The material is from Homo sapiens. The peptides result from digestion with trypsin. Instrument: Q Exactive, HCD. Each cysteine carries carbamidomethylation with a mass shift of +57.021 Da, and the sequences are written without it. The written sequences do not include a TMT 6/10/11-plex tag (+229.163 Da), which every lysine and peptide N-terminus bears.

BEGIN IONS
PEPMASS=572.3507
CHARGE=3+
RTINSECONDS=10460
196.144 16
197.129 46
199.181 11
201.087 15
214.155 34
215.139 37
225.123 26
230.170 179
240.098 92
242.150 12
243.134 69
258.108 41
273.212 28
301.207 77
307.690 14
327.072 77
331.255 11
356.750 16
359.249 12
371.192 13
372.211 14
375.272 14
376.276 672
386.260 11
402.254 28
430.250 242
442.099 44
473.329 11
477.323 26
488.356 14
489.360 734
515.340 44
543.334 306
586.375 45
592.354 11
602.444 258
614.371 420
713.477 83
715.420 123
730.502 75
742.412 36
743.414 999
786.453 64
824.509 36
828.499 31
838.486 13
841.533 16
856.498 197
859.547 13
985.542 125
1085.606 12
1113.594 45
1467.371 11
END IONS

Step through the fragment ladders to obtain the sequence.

The precursor at m/z 572.3507 with charge 3+ has a neutral mass of 1714.030 Da.

The y-ion series, read from the C-terminus, with a start of 19.018 (water plus a proton):
y1 376.276: +357.258 = K(+229.16)
y2 489.360: +113.084 = L/I
y3 602.444: +113.084 = L/I
y4 730.502: +128.058 = Q
y5 859.547: +129.045 = E
Going from the last y ion to the whole peptide (MH+): 855.49 = unidentified residues

b ions in order from the N-terminus, measured from a proton (1.007):
b1 301.207: +300.200 = A with the terminal +229.16
b2 430.250: +129.043 = E
b3 543.334: +113.084 = L/I
b4 614.371: +71.037 = A
b5 743.414: +129.043 = E
b6 856.498: +113.084 = L/I
b7 985.542: +129.044 = E
b8 1113.594: +128.052 = Q
From the last b ion to the whole peptide (MH+, less water): 583.43 = unidentified residues

The matching peptide is AELAELEQLIK; 1714.028 Da is its calculated mass. Caveat: nothing in these steps tells L from I.

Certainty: 0.99
Matched peaks:
201.087: AE internal
214.155: QL-CO internal
215.139: EL-CO internal
225.123: EL-H2O internal
230.170: whole tag
240.098: EQ-H2O internal
242.150: QL internal
243.134: EL internal
258.108: EQ internal
273.212: a1
301.207: b1
359.249: y1-NH3
371.192: LEQ internal
376.276: y1
402.254: a2
430.250: b2
489.360: y2
515.340: a3
543.334: b3
586.375: a4
602.444: y3
614.371: b4
713.477: y4-NH3
715.420: a5
730.502: y4
743.414: b5
828.499: a6
838.486: b6-H2O
841.533: y5-H2O
856.498: b6
859.547: y5
985.542: b7
1085.606: a8
1113.594: b8